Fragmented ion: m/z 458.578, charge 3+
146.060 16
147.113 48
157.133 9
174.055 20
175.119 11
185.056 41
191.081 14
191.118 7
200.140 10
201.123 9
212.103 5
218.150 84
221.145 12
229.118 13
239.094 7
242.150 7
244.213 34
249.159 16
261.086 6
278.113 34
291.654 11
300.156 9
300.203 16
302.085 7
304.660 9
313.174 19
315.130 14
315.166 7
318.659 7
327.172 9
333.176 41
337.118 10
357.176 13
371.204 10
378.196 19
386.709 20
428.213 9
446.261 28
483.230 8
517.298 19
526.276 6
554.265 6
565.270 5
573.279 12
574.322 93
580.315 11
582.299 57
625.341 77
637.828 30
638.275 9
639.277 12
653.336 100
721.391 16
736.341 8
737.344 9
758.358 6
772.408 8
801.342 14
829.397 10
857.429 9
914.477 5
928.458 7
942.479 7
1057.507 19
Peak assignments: y1+ +K = 147.113; y2+ +A = 218.150; y3+ +D = 333.176; y4+ +I = 446.261; y5+ +A = 517.298; y6+ +G = 574.322; y7+ +F = 721.391; y11++ = 580.315; y12++ +D = 637.828; b3+ +VDR = 371.204; b5+ +PN = 582.299; b5++ = 291.654; b6+ +A = 653.336; b6++ = 327.172; b8+ +FG = 857.429; b9+ +A = 928.458; y2-H2O+ = 200.140; y2-NH3+ = 201.123; y3-H2O+ = 315.166; b5-NH3+ = 565.270; b6-NH3++ = 318.659; a6+ = 625.341; int. PN = 212.103; int. ID = 229.118; int. GAI = 242.150; int. AID = 300.156; int. GAID = 357.176; int. DRPN = 483.230
Likeliest peptide: VDRPNAFGAIDAK
Probability correct: 99%
Other candidates: none
Elemental formula: C60H96N18O19
Intensity explained: 61%
Cleavages seen: 11 of 12
Protein match: Phospholipase B-like (EHI_097630, C4M934)
Protein positions: 445-457
Order taken from the database: P4-N5

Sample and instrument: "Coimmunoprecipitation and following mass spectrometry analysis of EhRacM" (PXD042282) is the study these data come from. organism=Entamoeba histolytica HM-1:IMSS. Proteins were subjected to digestion with trypsin. Acquired on Orbitrap Fusion Lumos.